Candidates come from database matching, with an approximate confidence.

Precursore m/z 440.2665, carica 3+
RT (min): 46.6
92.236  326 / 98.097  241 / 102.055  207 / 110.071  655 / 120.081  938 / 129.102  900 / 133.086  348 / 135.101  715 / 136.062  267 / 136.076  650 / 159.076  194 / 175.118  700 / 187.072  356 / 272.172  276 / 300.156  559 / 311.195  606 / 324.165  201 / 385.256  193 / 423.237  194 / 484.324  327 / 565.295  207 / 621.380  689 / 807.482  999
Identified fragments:
807.48 y7
175.12 y1
621.38 y5
110.07 immonium H
311.20 y5^2+
300.16 b3
187.07 int GE
484.32 y4
272.17 y2
102.06 immonium E
324.17 int SVH
423.24 int VSVH
159.08 int GE-CO
385.26 y3
First choice: IGELVSVHVIPR, probability 99%
PTMs: none
Molecular formula: C60H103N17O16
Intensity explained: 57%
Order not fixed by the main ion series: I1-E3, L4-V5, S6-V7

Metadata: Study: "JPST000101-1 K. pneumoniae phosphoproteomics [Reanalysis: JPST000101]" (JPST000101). Sample: Klebsiella pneumoniae. Conditions of this sample: extract: phosphopeptide enrichment. Peptides were generated by digestion with trypsin. Data were collected on TripleTOF 5600.